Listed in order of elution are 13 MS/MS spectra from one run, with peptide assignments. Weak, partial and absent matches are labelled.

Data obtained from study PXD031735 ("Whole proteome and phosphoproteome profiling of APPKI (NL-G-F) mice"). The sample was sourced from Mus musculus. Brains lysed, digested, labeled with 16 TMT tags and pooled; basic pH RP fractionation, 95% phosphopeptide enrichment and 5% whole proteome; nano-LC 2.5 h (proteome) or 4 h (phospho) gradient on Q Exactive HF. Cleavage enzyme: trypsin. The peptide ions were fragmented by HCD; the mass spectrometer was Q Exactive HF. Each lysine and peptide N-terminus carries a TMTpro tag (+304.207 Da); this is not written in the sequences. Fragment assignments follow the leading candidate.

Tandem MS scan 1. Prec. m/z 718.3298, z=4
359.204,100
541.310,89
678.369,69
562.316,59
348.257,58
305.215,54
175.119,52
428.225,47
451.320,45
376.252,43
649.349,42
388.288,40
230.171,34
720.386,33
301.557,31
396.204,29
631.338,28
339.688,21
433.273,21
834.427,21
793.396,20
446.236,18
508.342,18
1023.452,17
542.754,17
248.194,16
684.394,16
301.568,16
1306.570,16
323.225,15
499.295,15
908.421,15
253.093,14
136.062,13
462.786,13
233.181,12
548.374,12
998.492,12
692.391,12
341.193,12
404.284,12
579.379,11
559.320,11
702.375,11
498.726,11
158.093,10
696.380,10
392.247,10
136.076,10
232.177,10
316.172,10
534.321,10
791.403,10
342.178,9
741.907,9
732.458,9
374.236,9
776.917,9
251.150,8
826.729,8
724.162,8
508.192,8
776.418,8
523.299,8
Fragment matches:
y1: 175.119
y3: 359.204
b1: 376.252
b2: 433.273
b3: 562.316
b4: 649.349
b5: 720.386
b6: 834.427
b8 2+: 684.394
b9 2+: 741.907
y1-NH3: 158.093
y3-H2O: 341.193
y3-NH3: 342.178
y4-H3PO4: 428.225
y4-H2O: 508.192
y5-H3PO4: 541.310
y6-H3PO4: 678.369
y6-H3PO4 2+: 339.688
y7-H3PO4: 793.396
y8-H3PO4: 908.421
y9-H3PO4: 1023.452
b4-H2O: 631.338
b5-H2O: 702.375
b10-H3PO4 2+: 776.418
b14-H3PO4 2+: 998.492
a1: 348.257
a3: 534.321
a5: 692.391
int(HL): 251.150
int(N(deam)H): 253.093
tag ion: 305.215
b10-H3PO4 2+ isotope: 776.917
Peptide matches: {"AGESANTKDS(ph)VDDN(deam)HLS(ph)PSR isolated at M+1": 0.90}
Mods: phosphorylation on S10, deamidation on N14 and phosphorylation on S17
Formula: C99[13C]14H185N29[15N]4O49P2
Calculated monoisotopic mass: 2868.2825 Da
Intensity explained: 65%
Bond coverage: 10 of 19

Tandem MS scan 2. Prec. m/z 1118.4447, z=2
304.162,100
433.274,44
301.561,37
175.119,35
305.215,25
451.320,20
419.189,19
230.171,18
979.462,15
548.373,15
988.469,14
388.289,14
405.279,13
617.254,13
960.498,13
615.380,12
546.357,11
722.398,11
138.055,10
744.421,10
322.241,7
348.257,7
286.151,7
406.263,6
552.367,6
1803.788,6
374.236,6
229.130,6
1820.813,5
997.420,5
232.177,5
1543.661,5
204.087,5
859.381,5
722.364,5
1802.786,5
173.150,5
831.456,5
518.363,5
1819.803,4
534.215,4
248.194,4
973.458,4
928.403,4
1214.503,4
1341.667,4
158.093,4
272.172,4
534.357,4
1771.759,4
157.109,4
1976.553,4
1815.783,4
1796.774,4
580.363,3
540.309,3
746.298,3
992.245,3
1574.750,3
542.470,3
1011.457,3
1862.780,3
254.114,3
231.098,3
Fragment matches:
y1: 175.119
y2: 304.162
y3: 419.189
y4: 534.215
b1: 433.274
b2: 546.357
y1-H2O: 157.109
y1-NH3: 158.093
y2-H2O: 286.151
y5-CH4SO: 617.254
y6-CH4SO: 746.298
y7-CH4SO: 859.381
b3-H3PO4: 615.380
b4-H3PO4: 744.421
b5-H3PO4: 831.456
b6-H3PO4: 960.498
a1: 405.279
a2: 518.363
tag ion: 305.215
Peptide matches: {"QLS(ph)ESESS(ph)LEM(ox)DDER isolated at M+1": 0.45, "QLS(ph)ESES(ph)SLEM(ox)DDER isolated at M+1": 0.45}

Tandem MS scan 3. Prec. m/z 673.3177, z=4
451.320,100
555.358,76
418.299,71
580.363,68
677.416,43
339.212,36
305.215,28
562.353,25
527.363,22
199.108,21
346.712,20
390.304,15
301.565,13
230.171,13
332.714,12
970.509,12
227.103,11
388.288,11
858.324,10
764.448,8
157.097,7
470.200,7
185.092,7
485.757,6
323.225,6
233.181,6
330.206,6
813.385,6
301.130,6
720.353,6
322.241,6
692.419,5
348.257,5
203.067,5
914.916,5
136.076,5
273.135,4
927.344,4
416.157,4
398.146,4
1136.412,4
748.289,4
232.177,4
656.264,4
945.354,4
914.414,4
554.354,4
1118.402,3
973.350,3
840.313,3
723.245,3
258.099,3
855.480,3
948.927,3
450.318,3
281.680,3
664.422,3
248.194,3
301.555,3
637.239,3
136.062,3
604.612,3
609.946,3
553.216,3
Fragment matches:
y1: 451.320
y2: 580.363
y3: 677.416
y3 2+: 339.212
y4: 764.448
b1: 418.299
b2: 555.358
b3: 692.419
b3 2+: 346.712
b4: 855.480
b5: 970.509
b5 2+: 485.757
y2-H2O: 562.353
y2-H2O 2+: 281.680
y3-H2O 2+: 330.206
b9-H3PO4 2+: 720.353
b11-H3PO4 2+: 813.385
b13-H3PO4 2+: 914.414
a1: 390.304
a2: 527.363
a3: 664.422
int(SP-CO): 157.097
int(SP): 185.092
int(PE-CO): 199.108
int(SD): 203.067
int(PE): 227.103
int(HY-CO): 273.135
int(HY): 301.130
int(HYD): 416.157
int(HHYD): 553.216
imm(Y): 136.076
tag ion: 305.215
b13-H3PO4 2+ isotope: 914.916
Peptide matches: {"LHHYDERS(ph)DGESDSPEK isolated at M+1": 0.95}
Mods: phosphorylation on S8
Formula: C98[13C]14H172N27[15N]4O43P
Calculated monoisotopic mass: 2688.2314 Da
Intensity explained: 80%
Bond coverage: 9 of 16

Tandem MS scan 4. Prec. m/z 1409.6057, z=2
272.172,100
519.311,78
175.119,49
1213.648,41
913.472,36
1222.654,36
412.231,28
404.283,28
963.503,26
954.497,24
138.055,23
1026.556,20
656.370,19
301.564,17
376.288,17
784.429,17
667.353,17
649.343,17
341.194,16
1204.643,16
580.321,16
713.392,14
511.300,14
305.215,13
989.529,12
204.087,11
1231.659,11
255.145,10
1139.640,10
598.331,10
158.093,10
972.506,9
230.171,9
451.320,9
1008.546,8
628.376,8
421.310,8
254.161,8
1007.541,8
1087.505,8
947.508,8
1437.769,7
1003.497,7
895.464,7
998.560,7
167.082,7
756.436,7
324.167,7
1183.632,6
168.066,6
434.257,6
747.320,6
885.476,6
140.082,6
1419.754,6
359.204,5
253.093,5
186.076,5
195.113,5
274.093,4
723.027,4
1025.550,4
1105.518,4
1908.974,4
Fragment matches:
y1: 175.119
y2: 272.172
b1: 404.283
b2: 519.311
b3: 656.370
b4: 713.392
b5: 784.429
b6: 913.472
b7: 1026.556
b8: 1139.640
y1-NH3: 158.093
y2-H2O: 254.161
y2-NH3: 255.145
y3-H3PO4: 341.194
y4-H3PO4: 412.231
y5-H3PO4: 511.300
y6-H3PO4: 598.331
y10-H3PO4: 1105.518
b6-H2O: 895.464
b7-H2O: 1008.546
a1: 376.288
a3: 628.376
a5: 756.436
a6: 885.476
a7: 998.560
int(DH): 253.093
tag ion: 305.215
Peptide matches: {"VDHGAEIIT(ph)QS(ph)PS(ph)RSSVAS(ph)PR": 0.30, "VDHGAEIIT(ph)QS(ph)PSRS(ph)SVAS(ph)PR": 0.30, "VDHGAEIITQS(ph)PS(ph)RS(ph)SVAS(ph)PR": 0.20, "VDHGAEIIT(ph)QS(ph)PSRSS(ph)VAS(ph)PR": 0.05}

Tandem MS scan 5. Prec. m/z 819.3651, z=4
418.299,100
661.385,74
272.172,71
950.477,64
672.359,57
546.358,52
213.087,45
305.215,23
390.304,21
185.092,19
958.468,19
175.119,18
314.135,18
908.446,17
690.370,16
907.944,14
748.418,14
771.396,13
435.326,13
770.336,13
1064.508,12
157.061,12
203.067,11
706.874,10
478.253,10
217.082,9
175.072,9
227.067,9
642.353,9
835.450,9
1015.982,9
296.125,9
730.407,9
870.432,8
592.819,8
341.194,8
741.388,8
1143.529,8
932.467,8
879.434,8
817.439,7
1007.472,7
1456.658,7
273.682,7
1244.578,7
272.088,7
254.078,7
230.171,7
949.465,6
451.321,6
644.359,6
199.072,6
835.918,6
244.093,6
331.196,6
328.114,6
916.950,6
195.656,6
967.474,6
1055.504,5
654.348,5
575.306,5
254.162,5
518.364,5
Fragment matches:
y1: 175.119
y2: 272.172
y6: 770.336
b1: 418.299
b2: 546.358
b3: 661.385
b4: 748.418
b5: 835.450
b6: 950.477
y2-H2O: 254.162
y3-H3PO4: 341.194
y4-H3PO4: 478.253
y5-H3PO4: 575.306
y6-H3PO4: 672.359
b3-NH3: 644.359
b4-H2O: 730.407
b5-H2O: 817.439
b6-H2O: 932.467
a1: 390.304
a2: 518.364
int(SS-H2O): 157.061
int(SS): 175.072
int(DP-CO): 185.092
int(DT-H2O): 199.072
int(DS): 203.067
int(DP): 213.087
int(DT): 217.082
int(QD): 244.093
int(PDT-H2O): 296.125
int(PDT): 314.135
int(DPD): 328.114
tag ion: 305.215
Peptide matches: {"LQDSSDPDTGSEEEVSSRLS(ph)PPHS(ph)PR isolated at M+1": 0.55, "LQDSSDPDT(ph)GSEEEVSSRLSPPHS(ph)PR isolated at M+1": 0.30, "LQDSSDPDTGSEEEVSS(ph)RLSPPHS(ph)PR isolated at M+1": 0.05, "LQDSSDPDTGSEEEVS(ph)SRLSPPHS(ph)PR isolated at M+1": 0.05}

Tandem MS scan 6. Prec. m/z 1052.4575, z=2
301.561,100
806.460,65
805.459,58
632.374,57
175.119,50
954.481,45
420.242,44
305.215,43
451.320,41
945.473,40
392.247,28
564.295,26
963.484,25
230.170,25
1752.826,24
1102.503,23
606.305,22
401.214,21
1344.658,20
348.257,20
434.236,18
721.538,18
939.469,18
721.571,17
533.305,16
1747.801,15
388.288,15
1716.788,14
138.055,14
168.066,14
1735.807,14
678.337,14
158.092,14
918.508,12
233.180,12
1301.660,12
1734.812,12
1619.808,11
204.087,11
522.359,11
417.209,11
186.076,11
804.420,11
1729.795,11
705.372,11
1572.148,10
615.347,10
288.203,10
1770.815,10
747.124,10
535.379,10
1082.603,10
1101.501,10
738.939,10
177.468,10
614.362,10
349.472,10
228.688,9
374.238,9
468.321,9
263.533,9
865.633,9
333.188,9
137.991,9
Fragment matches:
y1: 175.119
y3: 333.188
y4: 434.236
y5: 533.305
y6: 632.374
y8: 804.420
b1: 392.247
b3: 564.295
b4: 678.337
y1-NH3: 158.092
y4-NH3: 417.209
y6-H2O: 614.362
y6-NH3: 615.347
tag ion: 305.215
Peptide matches: {"SGDNS(ph)S(ph)SSLGDVVTGTR isolated at M+1": 0.25, "SGDNS(ph)SS(ph)SLGDVVTGTR isolated at M+1": 0.20, "SGDNS(ph)SSS(ph)LGDVVTGTR isolated at M+1": 0.20, "SGDNSS(ph)S(ph)SLGDVVTGTR isolated at M+1": 0.15}

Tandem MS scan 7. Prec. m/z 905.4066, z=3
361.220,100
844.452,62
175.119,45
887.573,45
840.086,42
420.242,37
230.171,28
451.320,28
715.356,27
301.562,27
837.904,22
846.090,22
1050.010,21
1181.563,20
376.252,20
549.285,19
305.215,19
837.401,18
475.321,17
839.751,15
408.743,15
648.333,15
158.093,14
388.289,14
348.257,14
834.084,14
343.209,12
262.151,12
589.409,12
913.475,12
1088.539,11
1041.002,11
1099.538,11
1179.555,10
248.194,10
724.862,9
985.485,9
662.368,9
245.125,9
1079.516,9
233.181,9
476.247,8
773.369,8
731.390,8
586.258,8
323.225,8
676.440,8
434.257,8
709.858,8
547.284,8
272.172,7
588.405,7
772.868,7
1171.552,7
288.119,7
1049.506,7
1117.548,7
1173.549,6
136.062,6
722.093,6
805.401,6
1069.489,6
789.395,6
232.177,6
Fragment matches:
y1: 175.119
y2: 262.151
y3: 361.220
y4: 476.247
y5: 547.284
y6: 648.333
y8: 844.452
b1: 420.242
b2: 549.285
b3: 662.368
y1-NH3: 158.093
y2-NH3: 245.125
y3-H2O: 343.209
y9-H3PO4: 913.475
y11-H3PO4: 1099.538
y14-H3PO4 2+: 715.356
y15-H3PO4 2+: 772.868
b4-H3PO4: 731.390
b7-H3PO4: 1088.539
b10-H3PO4 2+: 709.858
int(TAD): 288.119
tag ion: 305.215
y15-H3PO4 2+ isotope: 773.369
Peptide matches: {"DELS(ph)LEDSSRGES(ph)PVTADVSR isolated at M+1": 0.90}
Mods: phosphorylation on S4 and phosphorylation on S13
Formula: C98[13C]7H176N28[15N]2O49P2
Calculated monoisotopic mass: 2712.1853 Da
Intensity explained: 45%
Bond coverage: 10 of 20

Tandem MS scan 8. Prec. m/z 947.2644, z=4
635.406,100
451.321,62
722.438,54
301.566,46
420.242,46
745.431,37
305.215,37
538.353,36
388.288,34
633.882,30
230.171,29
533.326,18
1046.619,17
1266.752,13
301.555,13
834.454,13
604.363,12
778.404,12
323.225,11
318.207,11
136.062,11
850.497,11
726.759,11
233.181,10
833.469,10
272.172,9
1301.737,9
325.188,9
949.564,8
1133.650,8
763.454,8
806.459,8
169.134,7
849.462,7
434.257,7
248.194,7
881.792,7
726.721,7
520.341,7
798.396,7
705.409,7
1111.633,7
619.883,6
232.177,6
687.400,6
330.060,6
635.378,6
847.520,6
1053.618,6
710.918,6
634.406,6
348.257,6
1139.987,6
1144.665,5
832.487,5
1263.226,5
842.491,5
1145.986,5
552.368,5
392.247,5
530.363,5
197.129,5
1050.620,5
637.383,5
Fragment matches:
y1: 451.321
y2: 538.353
y3: 635.406
y3 2+: 318.207
y4: 722.438
y5: 850.497
y6: 949.564
y7: 1046.619
y8: 1133.650
y10: 1301.737
b1: 420.242
b2: 533.326
b3: 604.363
b4: 705.409
b5: 834.454
b6: 1266.752
b6 2+: 633.882
b8 2+: 710.918
y2-H2O: 520.341
y5-H2O: 832.487
y5-NH3: 833.469
y15-H3PO4 2+: 1050.620
b4-H2O: 687.400
b9-H3PO4 2+: 745.431
a1: 392.247
a5: 806.459
int(PV-CO): 169.134
int(PV): 197.129
int(PVQ): 325.188
int(KP): 530.363
tag ion: 305.215
Peptide matches: {"DIATEKPGS(ph)PVKST(ph)PASPVQSPSK isolated at M+1": 0.70, "DIATEKPGS(ph)PVKS(ph)TPASPVQSPSK isolated at M+1": 0.30}

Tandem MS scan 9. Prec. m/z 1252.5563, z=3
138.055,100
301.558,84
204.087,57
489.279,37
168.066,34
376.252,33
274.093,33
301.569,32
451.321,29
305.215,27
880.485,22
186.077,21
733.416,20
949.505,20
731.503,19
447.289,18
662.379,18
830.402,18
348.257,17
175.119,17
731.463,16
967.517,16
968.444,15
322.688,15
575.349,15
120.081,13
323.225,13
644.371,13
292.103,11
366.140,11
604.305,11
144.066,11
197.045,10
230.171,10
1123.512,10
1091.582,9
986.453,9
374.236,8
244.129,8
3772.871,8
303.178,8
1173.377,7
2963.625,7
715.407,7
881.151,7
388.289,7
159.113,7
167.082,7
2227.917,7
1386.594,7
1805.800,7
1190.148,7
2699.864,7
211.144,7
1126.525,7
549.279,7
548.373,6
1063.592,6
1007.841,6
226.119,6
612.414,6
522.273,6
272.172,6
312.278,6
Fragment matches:
y1: 175.119
y3: 303.178
y5: 489.279
y6: 604.305
y8: 830.402
b1: 376.252
b2: 447.289
b3: 575.349
b4: 662.379
b5: 733.416
b6: 880.485
b7: 967.517
y10-H3PO4: 986.453
y11-H3PO4: 1123.512
b4-H2O: 644.371
b5-H2O: 715.407
b7-H2O: 949.505
a1: 348.257
int(SVG-H2O): 226.119
int(SVG): 244.129
imm(F): 120.081
tag ion: 305.215
Peptide matches: {"AAQSAFSIPS(ph)AGGGGGPYGSQDSVHSS(ph)PEDSVGAR isolated at M+1": 0.25, "AAQSAFSIPSAGGGGGPYGSQDS(ph)VHSS(ph)PEDSVGAR isolated at M+1": 0.20, "AAQSAFSIPSAGGGGGPY(ph)GSQDSVHSS(ph)PEDSVGAR isolated at M+1": 0.10, "AAQSAFSIPSAGGGGGPYGS(ph)QDSVHSS(ph)PEDSVGAR isolated at M+1": 0.10}

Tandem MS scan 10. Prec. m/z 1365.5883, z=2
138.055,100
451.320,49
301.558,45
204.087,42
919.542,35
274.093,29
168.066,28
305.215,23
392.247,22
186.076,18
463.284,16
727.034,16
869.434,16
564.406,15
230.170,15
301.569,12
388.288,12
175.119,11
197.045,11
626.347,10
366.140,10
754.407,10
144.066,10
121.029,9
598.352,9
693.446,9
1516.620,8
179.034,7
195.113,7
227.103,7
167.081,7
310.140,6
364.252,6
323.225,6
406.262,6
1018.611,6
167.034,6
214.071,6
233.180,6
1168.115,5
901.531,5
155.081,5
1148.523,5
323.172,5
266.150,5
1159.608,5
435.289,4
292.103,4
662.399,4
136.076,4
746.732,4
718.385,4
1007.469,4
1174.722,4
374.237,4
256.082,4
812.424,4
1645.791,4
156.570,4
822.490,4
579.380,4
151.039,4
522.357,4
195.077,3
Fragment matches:
y1: 451.320
y2: 564.406
y3: 693.446
y4: 822.490
y5: 919.542
y6: 1018.611
b1: 392.247
b2: 463.284
b3: 626.347
b4: 754.407
b5: 869.434
y5-H2O: 901.531
a1: 364.252
a2: 435.289
a3: 598.352
imm(Y): 136.076
tag ion: 305.215
Peptide matches: {"SAYQDY(ph)DS(ph)DSDVPEELK isolated at M+1": 0.50, "SAYQDY(ph)DSDS(ph)DVPEELK isolated at M+1": 0.25, "SAYQDYDS(ph)DS(ph)DVPEELK isolated at M+1": 0.20}

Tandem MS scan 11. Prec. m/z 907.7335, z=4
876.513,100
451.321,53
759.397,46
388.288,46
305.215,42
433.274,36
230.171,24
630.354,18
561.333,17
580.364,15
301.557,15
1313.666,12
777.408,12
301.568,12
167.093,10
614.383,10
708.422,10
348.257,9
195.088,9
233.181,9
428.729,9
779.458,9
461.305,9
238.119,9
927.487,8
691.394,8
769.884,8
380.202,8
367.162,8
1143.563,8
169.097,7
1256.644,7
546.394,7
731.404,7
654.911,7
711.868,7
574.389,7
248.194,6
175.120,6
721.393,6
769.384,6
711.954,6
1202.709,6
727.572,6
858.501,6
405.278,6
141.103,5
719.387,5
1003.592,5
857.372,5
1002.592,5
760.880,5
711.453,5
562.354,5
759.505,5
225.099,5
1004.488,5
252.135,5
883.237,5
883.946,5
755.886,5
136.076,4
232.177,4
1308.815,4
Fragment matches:
y1: 451.321
y2: 580.364
y3: 708.422
y4: 779.458
y5: 876.513
y6: 1308.815
y6 2+: 654.911
y7 2+: 711.453
b1: 433.274
b2: 561.333
b4: 857.372
y2-H2O: 562.354
y3-NH3: 691.394
y5-H2O: 858.501
b3-H3PO4: 630.354
b4-H3PO4: 759.397
b6-H3PO4: 927.487
b8-H3PO4: 1143.563
b9-H3PO4: 1256.644
b10-H3PO4: 1313.666
b12-H3PO4 2+: 769.384
b16-H3PO4 2+: 1004.488
a1: 405.278
int(PA-CO): 141.103
int(GH-CO): 167.093
int(PA): 169.097
int(GH): 195.088
int(HS): 225.099
int(LK): 546.394
int(NVLK): 759.505
tag ion: 305.215
y7 2+ isotope: 711.954
b12-H3PO4 2+ isotope: 769.884
Peptide matches: {"QQS(ph)EPASELGHSLNENVLKPAQEK isolated at M+2": 0.99}
Mods: phosphorylation on S3
Formula: C135[13C]21H257N36[15N]6O53P
Calculated monoisotopic mass: 3624.8970 Da
Intensity explained: 64%
Bond coverage: 10 of 23

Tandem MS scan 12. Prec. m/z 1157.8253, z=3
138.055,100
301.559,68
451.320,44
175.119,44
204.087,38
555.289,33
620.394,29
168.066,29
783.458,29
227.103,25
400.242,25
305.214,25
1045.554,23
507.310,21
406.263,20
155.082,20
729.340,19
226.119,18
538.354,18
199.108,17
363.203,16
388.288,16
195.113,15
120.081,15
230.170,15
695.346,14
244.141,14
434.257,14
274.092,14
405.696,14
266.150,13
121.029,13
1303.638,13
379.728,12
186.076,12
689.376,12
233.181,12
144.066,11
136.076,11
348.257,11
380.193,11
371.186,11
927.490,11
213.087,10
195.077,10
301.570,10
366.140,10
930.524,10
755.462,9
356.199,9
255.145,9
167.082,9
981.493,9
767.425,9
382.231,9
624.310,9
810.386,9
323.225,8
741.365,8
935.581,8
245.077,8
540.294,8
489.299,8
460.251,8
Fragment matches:
y1: 175.119
b1: 406.263
b2: 507.310
b3: 620.394
b4: 783.458
b5: 930.524
b6: 1045.554
b8: 1303.638
y2-H3PO4: 244.141
y3-H3PO4: 400.242
y6-H3PO4: 741.365
y6-H3PO4 2+: 371.186
b2-H2O: 489.299
a4: 755.462
imm(F): 120.081
imm(Y): 136.076
tag ion: 305.214
Peptide matches: {"TTLYFDEEPELEM(ox)ESLTDS(ph)PEDRS(ph)R isolated at M+2": 0.75, "TTLYFDEEPELEM(ox)ESLT(ph)DSPEDRS(ph)R isolated at M+2": 0.10, "TTLYFDEEPELEM(ox)ES(ph)LTDSPEDRS(ph)R isolated at M+2": 0.05}

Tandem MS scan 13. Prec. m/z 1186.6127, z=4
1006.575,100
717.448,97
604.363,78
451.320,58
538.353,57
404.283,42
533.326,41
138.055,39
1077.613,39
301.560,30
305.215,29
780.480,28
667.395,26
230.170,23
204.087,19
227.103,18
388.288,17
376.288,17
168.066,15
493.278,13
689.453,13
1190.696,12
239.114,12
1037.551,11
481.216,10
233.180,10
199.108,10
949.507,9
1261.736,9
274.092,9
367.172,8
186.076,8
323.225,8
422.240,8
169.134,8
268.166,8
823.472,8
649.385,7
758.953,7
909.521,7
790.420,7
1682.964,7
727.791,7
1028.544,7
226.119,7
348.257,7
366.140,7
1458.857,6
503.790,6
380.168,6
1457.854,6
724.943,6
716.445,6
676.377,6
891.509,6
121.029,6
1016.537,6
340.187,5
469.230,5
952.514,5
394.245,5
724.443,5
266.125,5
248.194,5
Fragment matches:
y1: 451.320
y2: 538.353
y3: 667.395
y4: 780.480
y5: 909.521
y6: 1006.575
y6 2+: 503.790
y7: 1077.613
y8: 1190.696
y9: 1261.736
y11: 1457.854
y14: 1682.964
b1: 404.283
b2: 533.326
b3: 604.363
b4: 717.448
b8 2+: 724.443
y3-H2O: 649.385
y5-H2O: 891.509
b9-H3PO4 2+: 758.953
b10-H3PO4 2+: 823.472
b12-H3PO4 2+: 952.514
a1: 376.288
a4: 689.453
int(PE-CO): 199.108
int(PAG): 226.119
int(PE): 227.103
int(TH): 239.114
int(HQ): 266.125
int(PVA): 268.166
int(PEL): 340.187
int(THQ): 367.172
int(HQN): 380.168
int(PAGPV): 422.240
int(PELE): 469.230
int(THQN): 481.216
int(PAGPVA): 493.278
int(PLVTHQ): 676.377
tag ion: 305.215
b8 2+ isotope: 724.943
y11 isotope: 1458.857
Peptide matches: {"VEAIPNSKS(ph)EEETS(ph)PLVTHQNPAGPVAIAPELESK isolated at M+2": 0.50, "VEAIPNS(ph)KSEEETS(ph)PLVTHQNPAGPVAIAPELESK isolated at M+2": 0.15, "VEAIPNSKS(ph)EEETSPLVT(ph)HQNPAGPVAIAPELESK isolated at M+2": 0.10, "VEAIPNSKS(ph)EEET(ph)SPLVTHQNPAGPVAIAPELESK isolated at M+2": 0.10}